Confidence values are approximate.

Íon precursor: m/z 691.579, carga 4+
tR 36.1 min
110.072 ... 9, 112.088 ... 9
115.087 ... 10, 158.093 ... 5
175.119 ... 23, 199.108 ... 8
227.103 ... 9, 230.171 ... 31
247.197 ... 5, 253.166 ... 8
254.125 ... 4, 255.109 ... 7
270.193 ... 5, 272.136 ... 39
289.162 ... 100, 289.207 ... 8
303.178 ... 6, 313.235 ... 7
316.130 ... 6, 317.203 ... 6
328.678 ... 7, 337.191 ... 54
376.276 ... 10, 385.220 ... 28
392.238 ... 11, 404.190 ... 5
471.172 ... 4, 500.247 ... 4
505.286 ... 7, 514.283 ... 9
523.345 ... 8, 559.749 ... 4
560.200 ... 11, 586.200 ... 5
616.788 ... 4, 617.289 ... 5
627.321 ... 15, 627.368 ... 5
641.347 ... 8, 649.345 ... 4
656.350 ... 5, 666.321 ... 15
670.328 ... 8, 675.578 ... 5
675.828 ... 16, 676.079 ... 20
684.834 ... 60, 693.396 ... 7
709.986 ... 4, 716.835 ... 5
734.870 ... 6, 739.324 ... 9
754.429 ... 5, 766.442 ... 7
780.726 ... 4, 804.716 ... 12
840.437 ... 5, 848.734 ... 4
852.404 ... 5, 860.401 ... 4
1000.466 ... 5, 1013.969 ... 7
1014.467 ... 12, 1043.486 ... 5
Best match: (tmt)-SM(ox)NLRPEEDDVPW(diox)EDLRDNR
How sure: very weak
Other candidates: nothing close
Measured neutral mass: 2762.287 Da
Interpreted peaks:
110.072 ... 9 ?, 112.088 ... 9 imm R-NH3
115.087 ... 10 ?, 158.093 ... 5 y1-NH3
175.119 ... 23 y1, 199.108 ... 8 ?
227.103 ... 9 ?, 230.171 ... 31 cleaved tag
247.197 ... 5 ?, 253.166 ... 8 ?
254.125 ... 4 ?, 255.109 ... 7 ?
270.193 ... 5 ?, 272.136 ... 39 y2-NH3
289.162 ... 100 y2, 289.207 ... 8 a1
303.178 ... 6 ?, 313.235 ... 7 ?
316.130 ... 6 ?, 317.203 ... 6 b1
328.678 ... 7 y5-NH3^2, 337.191 ... 54 y5^2
376.276 ... 10 ?, 385.220 ... 28 int. DLR
392.238 ... 11 ?, 404.190 ... 5 y3
471.172 ... 4 int. PEED, 500.247 ... 4 int. DLRD
505.286 ... 7 ?, 514.283 ... 9 b3-CH4SO
523.345 ... 8 ?, 559.749 ... 4 y8-NH3^2
560.200 ... 11 int. PW(diox)ED, 586.200 ... 5 int. PEEDD
616.788 ... 4 y9^2, 617.289 ... 5 y9^2 13C
627.321 ... 15 ?, 627.368 ... 5 b4-CH4SO
641.347 ... 8 ?, 649.345 ... 4 ?
656.350 ... 5 y5-NH3, 666.321 ... 15 y10^2
670.328 ... 8 ?, 675.578 ... 5 precursor-CH4SO^4
675.828 ... 16 ?, 676.079 ... 20 ?
684.834 ... 60 ?, 693.396 ... 7 ?
709.986 ... 4 ?, 716.835 ... 5 b10^2
734.870 ... 6 ?, 739.324 ... 9 ?
754.429 ... 5 ?, 766.442 ... 7 ?
780.726 ... 4 ?, 804.716 ... 12 ?
840.437 ... 5 ?, 848.734 ... 4 ?
852.404 ... 5 ?, 860.401 ... 4 ?
1000.466 ... 5 ?, 1013.969 ... 7 ?
1014.467 ... 12 ?, 1043.486 ... 5 ?

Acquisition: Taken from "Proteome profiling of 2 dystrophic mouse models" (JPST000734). The sample comes from Mus musculus. Recorded for this sample: strain: C57BL/6 background; material: tibialis anterior muscle; health: mixed: healthy and Duchenne muscular dystrophy models; multiplexed genotypes: wild type, mdx, mdx52 (3 mice each); fraction: IEF fraction 27. The proteins were cleaved with trypsin. Which instrument and fragmentation? Q Exactive and HCD.